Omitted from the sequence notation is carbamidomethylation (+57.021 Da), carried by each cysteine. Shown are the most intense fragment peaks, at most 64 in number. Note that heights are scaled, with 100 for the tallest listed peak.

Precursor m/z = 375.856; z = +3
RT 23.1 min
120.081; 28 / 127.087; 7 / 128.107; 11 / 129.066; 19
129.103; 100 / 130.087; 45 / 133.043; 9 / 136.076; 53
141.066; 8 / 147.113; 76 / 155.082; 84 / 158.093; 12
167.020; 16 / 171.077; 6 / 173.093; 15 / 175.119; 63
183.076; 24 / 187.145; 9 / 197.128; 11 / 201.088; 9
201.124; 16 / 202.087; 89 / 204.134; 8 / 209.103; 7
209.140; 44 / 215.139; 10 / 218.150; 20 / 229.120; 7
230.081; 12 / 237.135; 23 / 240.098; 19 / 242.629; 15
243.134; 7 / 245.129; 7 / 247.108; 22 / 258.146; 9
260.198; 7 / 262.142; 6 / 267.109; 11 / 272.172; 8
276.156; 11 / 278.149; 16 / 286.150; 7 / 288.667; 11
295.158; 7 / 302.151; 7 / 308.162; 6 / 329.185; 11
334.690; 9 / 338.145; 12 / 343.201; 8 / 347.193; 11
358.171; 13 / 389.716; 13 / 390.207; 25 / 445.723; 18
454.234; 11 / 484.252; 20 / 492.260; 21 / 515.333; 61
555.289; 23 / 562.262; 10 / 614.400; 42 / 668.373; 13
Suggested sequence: EAEQLAHEAK (0.99)
PTMs: none; Share of listed intensity explained: 36%; Bonds covered: 7 of 9; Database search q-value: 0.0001; Source protein: Ubiquitin thioesterase OTU (733039, A0A8R2GAI8); Position in protein: 257-266
What each peak is:
| m/z | ion |
|---|---|
| 129.10 | y1-H2O |
| 147.11 | y1 |
| 130.09 | y1-NH3 |
| 390.21 | y7-NH3++ |
| 183.08 | b2-H2O |
| 555.29 | y5 |
| 484.25 | y4 |
| 218.15 | y2 |
| 278.15 | y5++ |
| 201.12 | y2-NH3 |
| 173.09 | a2 |
| 242.63 | y4++ |
| 668.37 | y6 |
| 389.72 | y7-H2O++ |
| 338.15 | internal-AHE |
| 454.23 | y8-H2O++ |
| 329.19 | y3-H2O |
| 347.19 | y3 |
| 334.69 | y6++ |
| 201.09 | b2 |

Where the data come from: Sample species: Bombyx mori. Conditions of this sample: material: whole animal; time: pupa, day 3 post-pupation; stage: pupa. The digestion used trypsin. These are HCD spectra acquired on Orbitrap Exploris 480.